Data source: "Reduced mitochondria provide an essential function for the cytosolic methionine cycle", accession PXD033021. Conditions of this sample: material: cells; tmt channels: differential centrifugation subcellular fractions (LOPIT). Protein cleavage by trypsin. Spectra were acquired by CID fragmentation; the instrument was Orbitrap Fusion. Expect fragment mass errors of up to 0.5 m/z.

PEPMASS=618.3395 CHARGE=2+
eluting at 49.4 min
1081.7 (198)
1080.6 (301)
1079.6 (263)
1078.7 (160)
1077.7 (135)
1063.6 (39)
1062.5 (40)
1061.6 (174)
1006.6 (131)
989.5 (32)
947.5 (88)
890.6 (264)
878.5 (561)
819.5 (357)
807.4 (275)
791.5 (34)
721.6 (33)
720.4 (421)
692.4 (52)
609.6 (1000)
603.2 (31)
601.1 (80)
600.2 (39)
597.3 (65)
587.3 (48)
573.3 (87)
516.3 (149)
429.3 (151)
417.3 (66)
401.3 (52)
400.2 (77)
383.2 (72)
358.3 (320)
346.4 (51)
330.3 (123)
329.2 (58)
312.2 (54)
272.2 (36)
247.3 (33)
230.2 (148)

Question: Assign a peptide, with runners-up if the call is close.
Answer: [+229.1629]-QASGFVAGNR (prob. 99%)

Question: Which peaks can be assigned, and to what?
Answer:
* 272.2 = y2-NH3
* 329.2 = y3-NH3
* 330.3 = a1
* 358.3 = b1
* 400.2 = y4-NH3
* 417.3 = y4
* 429.3 = b2
* 516.3 = b3 or y5
* 573.3 = b4
* 609.6 = prec-H2O++
* 692.4 = a5
* 720.4 = y7
* 791.5 = a6
* 807.4 = y8
* 819.5 = b6
* 878.5 = y9
* 890.6 = b7
* 947.5 = b8
* 1061.6 = b9
* 1062.5 = b9 13C

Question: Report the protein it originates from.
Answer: PPM-type phosphatase domain-containing protein (PAPYR_430, A0ABQ8UVP2), residues 673 to 682.

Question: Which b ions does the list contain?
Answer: b1, b2, b4, b6, b7, b8 and b9.

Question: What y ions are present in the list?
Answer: y4, y7, y8 and y9.

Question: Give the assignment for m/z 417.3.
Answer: The peak at m/z 417.3 is assigned to y4, which represents the last 4 residues (AGNR), charge 1+.